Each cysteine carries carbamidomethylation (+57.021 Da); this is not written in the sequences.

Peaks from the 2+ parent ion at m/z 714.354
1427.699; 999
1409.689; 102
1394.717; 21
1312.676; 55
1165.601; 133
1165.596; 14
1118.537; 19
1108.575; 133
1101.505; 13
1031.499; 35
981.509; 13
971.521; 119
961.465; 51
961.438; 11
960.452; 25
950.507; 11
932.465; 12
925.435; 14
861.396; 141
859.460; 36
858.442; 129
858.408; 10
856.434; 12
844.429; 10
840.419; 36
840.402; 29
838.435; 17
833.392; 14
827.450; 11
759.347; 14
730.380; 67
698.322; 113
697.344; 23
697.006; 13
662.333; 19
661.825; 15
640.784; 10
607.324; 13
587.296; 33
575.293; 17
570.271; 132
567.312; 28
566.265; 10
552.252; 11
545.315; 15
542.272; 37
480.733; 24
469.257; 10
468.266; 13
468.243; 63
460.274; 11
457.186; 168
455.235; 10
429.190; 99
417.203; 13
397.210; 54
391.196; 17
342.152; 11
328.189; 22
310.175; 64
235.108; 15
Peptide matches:
#1 DFGHIQYVASYK, 99%
Modifications: none
Molecular formula: C67H94N16O19
Theoretical neutral mass: 1426.6881 Da
Share of listed intensity explained: 81%
Backbone bonds with an ion: 10 of 11
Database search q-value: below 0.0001
Organism: Mus musculus
Precursor neutral mass: 1426.693 Da
Order not shown by the fragments: Y11-K12
Peak annotations:
| m/z | ion |
|---|---|
| 1427.699 | parent |
| 457.186 | b(4) |
| 861.396 | b(7) |
| 1108.575 | y(9) |
| 1165.601 | y(10) |
| 570.271 | b(5) |
| 858.442 | y(7) |
| 971.521 | y(8) |
| 698.322 | b(6) |
| 429.190 | a(4) |
| 730.380 | y(6) |
| 310.175 | y(2) |
| 468.243 | y(4) |
| 1312.676 | y(11) |
| 397.210 | y(3) |
| 542.272 | a(5) |
| 840.419 | y(7)-H2O |
| 1031.499 | b(9) |
| 567.312 | y(5) |
| 960.452 | b(8) |
| 480.733 | b(8)^2+ |
| 1118.537 | b(10) |
| 391.196 | QYV internal |
| 235.108 | a(2) |
| 833.392 | a(7) |
| 1101.505 | b(10)-NH3 |
| 932.465 | a(8) |
| 552.252 | b(5)-H2O |

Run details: The biological material was derived from Mus musculus. Proteins interacting with YBX1 were immunoprecipitated from total lysate of mouse bone marrow myeloma cells using a YBX1 antibody and identified by mass spectrometry. Recorded for this sample: material: bone marrow myeloma cells; treatment: immunoprecipitation with anti-YBX1 antibody; extract: YBX1 immunoprecipitate, in-gel trypsin digest. Digestion enzyme: trypsin. Setup: Q Exactive HF, CID.